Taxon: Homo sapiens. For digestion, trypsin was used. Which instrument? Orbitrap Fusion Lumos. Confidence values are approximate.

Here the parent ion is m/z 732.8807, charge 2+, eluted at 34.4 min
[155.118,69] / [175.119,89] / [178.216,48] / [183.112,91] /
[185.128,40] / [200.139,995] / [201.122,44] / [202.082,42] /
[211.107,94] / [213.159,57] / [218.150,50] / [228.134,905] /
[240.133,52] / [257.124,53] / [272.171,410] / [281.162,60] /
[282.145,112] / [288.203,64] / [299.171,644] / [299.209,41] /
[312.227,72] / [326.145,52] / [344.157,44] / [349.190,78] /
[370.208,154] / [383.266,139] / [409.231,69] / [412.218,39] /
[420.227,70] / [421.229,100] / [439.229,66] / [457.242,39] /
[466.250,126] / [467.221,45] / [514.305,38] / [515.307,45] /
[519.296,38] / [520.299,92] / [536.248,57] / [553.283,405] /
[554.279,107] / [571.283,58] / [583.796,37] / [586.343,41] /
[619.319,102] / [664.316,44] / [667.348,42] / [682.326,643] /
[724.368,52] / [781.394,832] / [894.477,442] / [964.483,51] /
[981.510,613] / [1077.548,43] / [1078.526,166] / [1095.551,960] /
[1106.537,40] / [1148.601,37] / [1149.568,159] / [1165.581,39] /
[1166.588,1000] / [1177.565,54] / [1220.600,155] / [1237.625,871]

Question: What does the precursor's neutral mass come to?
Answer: Applying (m/z − 1.00728) × 2 yields 1463.747 Da.

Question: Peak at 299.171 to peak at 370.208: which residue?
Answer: The separation is 71.037, consistent with alanine (A) at residue mass 71.037.

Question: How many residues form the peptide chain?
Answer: 14 residues in total.

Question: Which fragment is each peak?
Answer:
1166.588 y11
200.139 a2
1095.551 y10
228.134 b2
1237.625 y12
781.394 y7
299.171 b3
682.326 y6
981.510 y9
894.477 y8
272.171 y2
553.283 y5
1078.526 y10-NH3
1149.568 y11-NH3
1220.600 y12-NH3
370.208 b4
466.250 y4
282.145 b3-NH3
619.319 y12++
211.107 b2-NH3
183.112 internal SL-H2O
175.119 y1
409.231 y3
439.229 y8-NH3++
281.162 b3-H2O
571.283 b6
213.159 internal LV
257.124 internal AAN
724.368 precursor-NH3++
964.483 y9-NH3
467.221 b5-NH3
664.316 y6-H2O
201.122 internal SL
344.157 internal AANS
1077.548 y10-H2O
202.082 internal NS
185.128 internal LA
583.796 y11++

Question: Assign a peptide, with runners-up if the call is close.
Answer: NLAANSLVESGHPR, probability 99%

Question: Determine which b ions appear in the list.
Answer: b2, b3, b4 and b6.